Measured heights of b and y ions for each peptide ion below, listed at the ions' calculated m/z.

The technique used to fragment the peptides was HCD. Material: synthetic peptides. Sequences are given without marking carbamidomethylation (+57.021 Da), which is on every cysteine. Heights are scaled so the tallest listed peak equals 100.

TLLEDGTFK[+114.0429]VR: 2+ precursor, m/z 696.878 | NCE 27
[1218.636,7] [b10]
[1178.616,73] [y9]
[1065.532,100] [y8]
[936.490,91] [y7]
[821.463,52] [y6]
[764.441,14] [y5]
[663.394,22] [y4]
[646.354,6] [y10(2+)]
[589.812,53] [y9(2+)]
[572.293,9] [b5]
[516.325,8] [y3]
[457.266,11] [b4]
[328.223,31] [b3]
[274.187,20] [y2]
[215.139,98] [b2]
[175.119,23] [y1]

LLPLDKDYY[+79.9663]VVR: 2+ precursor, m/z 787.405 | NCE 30
[1347.634,9] [y10]
[1250.582,3] [y9]
[1137.498,8] [y8]
[1022.471,5] [y7]
[894.376,8] [y6]
[779.349,5] [y5]
[730.863,6] [y11(2+)]
[674.321,100] [y10(2+)]
[625.794,4] [y9(2+)]
[616.285,1] [y4]
[569.252,6] [y8(2+)]
[511.739,2] [y7(2+)]
[324.228,1] [b3]
[274.187,1] [y2]
[227.175,3] [b2]
[175.119,2] [y1]

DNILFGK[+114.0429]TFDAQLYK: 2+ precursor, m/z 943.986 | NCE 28
[1577.796,3] [b13]
[1544.811,20] [y12]
[1464.712,2] [b12]
[1431.727,71] [y11]
[1284.658,86] [y10]
[1265.616,4] [b10]
[1227.637,18] [y9]
[1003.521,2] [b8]
[985.499,46] [y8]
[902.473,10] [b7]
[886.473,4] [y14(2+)]
[884.451,18] [y7]
[829.451,9] [y13(2+)]
[789.402,2] [b13(2+)]
[772.909,32] [y12(2+)]
[737.383,13] [y6]
[732.859,2] [b12(2+)]
[716.367,22] [y11(2+)]
[660.335,4] [b6]
[642.833,4] [y10(2+)]
[622.356,20] [y5]
[614.322,3] [y9(2+)]
[603.314,12] [b5]
[551.319,7] [y4]
[456.245,43] [b4]
[423.260,11] [y3]
[343.161,100] [b3]
[310.176,17] [y2]
[230.077,68] [b2]
[147.113,7] [y1]

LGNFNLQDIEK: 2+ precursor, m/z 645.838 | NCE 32
[1177.585,49] [y10]
[1144.563,1] [b10]
[1120.563,17] [y9]
[1006.520,52] [y8]
[902.437,6] [b8]
[859.452,100] [y7]
[787.410,1] [b7]
[745.409,79] [y6]
[659.351,7] [b6]
[632.325,79] [y5]
[560.785,1] [y9(2+)]
[546.267,12] [b5]
[504.266,71] [y4]
[503.764,5] [y8(2+)]
[432.224,14] [b4]
[389.239,37] [y3]
[285.156,86] [b3]
[276.155,43] [y2]
[171.113,45] [b2]
[147.113,36] [y1]

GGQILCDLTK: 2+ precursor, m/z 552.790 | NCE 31
[862.470,48] [y7]
[749.386,100] [y6]
[636.302,54] [y5]
[476.271,14] [y4]
[469.277,3] [b5]
[375.197,5] [y6(2+)]
[361.245,10] [y3]
[356.193,15] [b4]
[248.160,14] [y2]
[243.109,75] [b3]
[147.113,8] [y1]
[115.050,19] [b2]

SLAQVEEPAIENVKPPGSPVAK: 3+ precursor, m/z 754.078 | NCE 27
[1503.853,4] [y15]
[1222.679,6] [y12]
[1093.636,3] [y11]
[1030.555,14] [y20(2+)]
[1022.042,2] [b20(2+)]
[995.036,11] [y19(2+)]
[979.594,2] [y10]
[931.007,64] [y18(2+)]
[881.473,78] [y17(2+)]
[880.525,7] [y9]
[816.951,22] [y16(2+)]
[757.373,3] [b7]
[752.430,100] [y8]
[703.904,1] [y14(2+)]
[668.385,4] [y13(2+)]
[655.377,2] [y7]
[628.330,2] [b6]
[611.843,4] [y12(2+)]
[547.322,2] [y11(2+)]
[499.287,10] [b5]
[414.271,4] [y4]
[400.219,17] [b4]
[376.719,2] [y8(2+)]
[272.160,13] [b3]
[218.150,2] [y2]
[201.123,29] [b2]
[147.113,2] [y1]

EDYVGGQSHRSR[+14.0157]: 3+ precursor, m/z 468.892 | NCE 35
[638.313,4] [y11(2+)]
[580.800,16] [y10(2+)]
[499.268,37] [y9(2+)]
[449.734,100] [y8(2+)]
[421.223,10] [y7(2+)]
[408.140,1] [b3]
[328.683,3] [y5(2+)]
[285.167,2] [y4(2+)]
[276.167,3] [y2]
[245.077,9] [b2]
[189.135,7] [y1]

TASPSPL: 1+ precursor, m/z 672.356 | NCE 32
[500.271,11] [y5]
[444.209,7] [b5]
[413.239,29] [y4]
[357.177,3] [b4]
[316.187,13] [y3]
[260.124,8] [b3]
[229.155,100] [y2]
[173.092,5] [b2]

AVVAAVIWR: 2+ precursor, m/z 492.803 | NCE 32
[814.493,76] [y7]
[715.425,100] [y6]
[644.388,72] [y5]
[573.351,31] [y4]
[511.324,1] [b6]
[474.282,23] [y3]
[412.255,5] [b5]
[361.198,10] [y2]
[341.218,11] [b4]
[270.181,23] [b3]
[175.119,11] [y1]
[171.113,72] [b2]

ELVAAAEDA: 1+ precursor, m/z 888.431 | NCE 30
[555.314,61] [b6]
[484.277,71] [b5]
[476.199,34] [y5]
[413.239,59] [b4]
[342.202,77] [b3]
[243.134,100] [b2]
[205.082,22] [y2]

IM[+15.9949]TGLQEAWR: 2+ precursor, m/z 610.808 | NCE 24
[1107.525,5] [y9]
[1046.498,2] [b9]
[960.490,100] [y8]
[859.442,23] [y7]
[802.421,7] [y6]
[789.381,2] [b7]
[689.337,17] [y5]
[660.339,2] [b6]
[561.278,11] [y4]
[554.266,21] [y9(2+)]
[532.280,4] [b5]
[480.749,3] [y8(2+)]
[432.235,6] [y3]
[419.196,5] [b4]
[362.174,8] [b3]
[361.198,6] [y2]
[261.127,41] [b2]
[175.119,6] [y1]

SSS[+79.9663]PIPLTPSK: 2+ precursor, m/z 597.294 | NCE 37
[852.519,6] [y8]
[755.466,6] [y7]
[642.382,100] [y6]
[545.329,4] [y5]
[432.245,22] [y4]
[342.070,2] [b3]
[331.198,72] [y3]
[321.695,13] [y6(2+)]
[234.145,12] [y2]
[175.071,7] [b2]
[147.113,13] [y1]